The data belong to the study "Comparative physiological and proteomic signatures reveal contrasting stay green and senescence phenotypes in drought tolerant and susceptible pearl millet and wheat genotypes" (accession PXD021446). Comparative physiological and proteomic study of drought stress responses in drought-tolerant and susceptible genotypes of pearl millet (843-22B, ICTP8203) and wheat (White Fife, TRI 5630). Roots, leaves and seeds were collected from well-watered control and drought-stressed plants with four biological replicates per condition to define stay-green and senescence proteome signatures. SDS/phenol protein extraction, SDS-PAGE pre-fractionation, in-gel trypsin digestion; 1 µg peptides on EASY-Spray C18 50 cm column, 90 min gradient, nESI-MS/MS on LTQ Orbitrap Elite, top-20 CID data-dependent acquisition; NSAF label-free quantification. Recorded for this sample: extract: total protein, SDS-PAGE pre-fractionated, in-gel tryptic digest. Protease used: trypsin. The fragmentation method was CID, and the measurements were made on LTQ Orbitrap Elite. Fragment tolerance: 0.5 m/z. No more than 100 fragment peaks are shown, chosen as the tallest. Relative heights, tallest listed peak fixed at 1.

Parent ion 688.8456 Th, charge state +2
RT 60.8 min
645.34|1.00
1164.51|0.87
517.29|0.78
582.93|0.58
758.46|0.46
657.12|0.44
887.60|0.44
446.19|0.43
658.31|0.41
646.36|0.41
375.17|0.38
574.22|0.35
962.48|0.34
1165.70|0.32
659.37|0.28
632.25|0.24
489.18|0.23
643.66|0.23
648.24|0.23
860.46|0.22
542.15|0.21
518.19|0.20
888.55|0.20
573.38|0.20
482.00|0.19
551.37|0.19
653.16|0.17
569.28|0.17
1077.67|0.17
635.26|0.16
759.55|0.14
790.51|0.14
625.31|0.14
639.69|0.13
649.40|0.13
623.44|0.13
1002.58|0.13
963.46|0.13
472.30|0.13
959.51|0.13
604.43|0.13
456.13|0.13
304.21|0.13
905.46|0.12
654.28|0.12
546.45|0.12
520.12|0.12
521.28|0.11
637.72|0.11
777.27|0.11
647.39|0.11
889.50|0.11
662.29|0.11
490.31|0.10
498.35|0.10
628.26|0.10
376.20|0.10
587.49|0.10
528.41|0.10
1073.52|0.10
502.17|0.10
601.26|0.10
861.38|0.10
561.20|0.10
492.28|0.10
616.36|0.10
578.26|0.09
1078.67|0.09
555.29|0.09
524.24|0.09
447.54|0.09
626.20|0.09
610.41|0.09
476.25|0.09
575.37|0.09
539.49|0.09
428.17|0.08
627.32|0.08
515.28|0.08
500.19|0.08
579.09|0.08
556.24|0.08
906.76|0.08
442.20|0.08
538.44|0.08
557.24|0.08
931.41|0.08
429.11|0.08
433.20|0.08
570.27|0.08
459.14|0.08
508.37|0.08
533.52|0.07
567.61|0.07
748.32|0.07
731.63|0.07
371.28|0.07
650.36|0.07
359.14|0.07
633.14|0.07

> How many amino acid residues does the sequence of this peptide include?
13 residues in total.

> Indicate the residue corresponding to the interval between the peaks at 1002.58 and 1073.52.
Observed difference: 70.94. Matching residue: alanine (A). Residue mass: 71.04.

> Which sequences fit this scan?
IVSDGM(+15.99)LQAAAER
Chance of being right: 0.99

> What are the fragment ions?
304.21  y2
375.17  y3
376.20  y3 13C
446.19  y4
472.30  b5
517.29  y5
518.19  y5 13C
539.49  y10++
582.93  y11++
601.26  b6-H2O
645.34  y6
646.36  y6 13C
758.46  y7
759.55  y7 13C
860.46  b8
861.38  b8 13C
905.46  y8
931.41  b9
962.48  y9
963.46  y9 13C
1002.58  b10
1073.52  b11
1164.51  y11
1165.70  y11 13C

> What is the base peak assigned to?
The signal at m/z 645.34 corresponds to y6, namely the last 6 residues (QAAAER), charge 1+.

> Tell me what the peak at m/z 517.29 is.
The peak at m/z 517.29 is the ion y5, which here means the last 5 residues (AAAER), charge 1+.

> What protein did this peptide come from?
Malic enzyme (LOC123188587, A0A3B6AWB6, Triticum aestivum), residues 528 to 540; number of other genes with the same peptide: 7.

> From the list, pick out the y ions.
y2, y3, y4, y5, y6, y7, y8, y9, y10 and y11.